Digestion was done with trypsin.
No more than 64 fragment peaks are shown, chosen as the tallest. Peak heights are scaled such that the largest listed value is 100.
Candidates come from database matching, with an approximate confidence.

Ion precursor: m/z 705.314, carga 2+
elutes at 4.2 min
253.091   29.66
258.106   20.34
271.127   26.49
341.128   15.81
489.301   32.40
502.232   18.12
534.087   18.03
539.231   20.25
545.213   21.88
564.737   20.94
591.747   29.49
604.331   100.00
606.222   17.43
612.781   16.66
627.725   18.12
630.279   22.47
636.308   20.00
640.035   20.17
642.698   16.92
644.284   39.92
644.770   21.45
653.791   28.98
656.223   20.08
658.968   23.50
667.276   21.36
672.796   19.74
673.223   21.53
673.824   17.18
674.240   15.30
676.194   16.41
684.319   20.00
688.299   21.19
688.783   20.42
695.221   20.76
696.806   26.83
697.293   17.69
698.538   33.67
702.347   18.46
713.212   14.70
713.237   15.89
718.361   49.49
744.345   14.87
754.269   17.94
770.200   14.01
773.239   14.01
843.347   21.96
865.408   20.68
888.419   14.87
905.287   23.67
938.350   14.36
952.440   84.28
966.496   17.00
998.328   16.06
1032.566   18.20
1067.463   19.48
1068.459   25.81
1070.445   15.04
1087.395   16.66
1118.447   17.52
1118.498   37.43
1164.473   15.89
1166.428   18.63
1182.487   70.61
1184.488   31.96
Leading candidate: NLDDSM(ox)NDQTLK
Estimated probability: 0.99
Other possibilities: none
Modifications: oxidation on M6; Bonds covered: 7 of 11; Neutral mass: 1408.613 Da
Peak annotations: y4 489.301; b5 545.213; y10++ 591.747; y5 604.331; b6-H2O 674.240; parent-NH3++ 696.806; y6 718.361; y7 865.408; y8 952.440; y9 1067.463; y9 isotope 1068.459; y10-CH4SO 1118.498; y10-H2O 1164.473; y10 1182.487